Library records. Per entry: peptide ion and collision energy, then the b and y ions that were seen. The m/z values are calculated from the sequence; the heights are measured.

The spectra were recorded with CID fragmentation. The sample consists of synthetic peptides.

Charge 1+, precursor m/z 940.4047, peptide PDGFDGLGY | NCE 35
<pre>
270.108|2% b3,
417.177|9% b4,
524.235|4% y5,
532.204|100% b5,
589.225|10% b6,
671.304|2% y6,
702.309|37% b7,
728.325|6% y7,
759.331|17% b8,
843.352|2% y8
</pre>

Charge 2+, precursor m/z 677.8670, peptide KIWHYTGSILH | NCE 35
<pre>
269.161|11% y2,
382.245|2% y3,
428.266|7% b3,
464.238|14% y8++,
469.277|2% y4,
487.248|4% b8++,
526.298|11% y5,
543.790|10% b9++,
557.277|49% y9++,
565.325|19% b4,
600.332|14% b10++,
613.819|40% y10++,
627.346|24% y6,
728.388|16% b5,
790.409|40% y7,
829.436|8% b6,
886.457|8% b7,
927.468|34% y8,
973.489|6% b8,
1086.573|24% b9,
1113.548|25% y9,
1199.657|100% b10,
1226.632|3% y10
</pre>

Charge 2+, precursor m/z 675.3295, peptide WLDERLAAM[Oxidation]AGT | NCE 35
<pre>
300.171|3% b2,
395.159|5% y4,
466.197|8% y5,
537.234|5% y6,
551.771|19% b9++,
587.290|41% b10++,
615.800|100% b11++,
700.341|3% b5,
813.425|5% b6,
884.462|30% b7,
935.461|3% y9,
955.500|19% b8,
1050.488|11% y10,
1102.535|16% b9,
1173.572|5% b10
</pre>

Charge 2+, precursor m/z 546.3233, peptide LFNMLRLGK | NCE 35
<pre>
204.134|5% y2,
261.160|17% b2,
293.705|5% y5++,
317.218|9% y3,
359.226|4% y6++,
375.203|19% b3,
388.218|1% b6++,
416.247|57% y7++,
444.760|3% b7++,
473.319|24% y4,
489.781|69% y8++,
506.243|40% b4,
586.404|36% y5,
619.327|3% b5,
717.444|30% y6,
775.428|16% b6,
831.487|100% y7,
888.512|12% b7,
945.534|16% b8,
978.555|7% y8
</pre>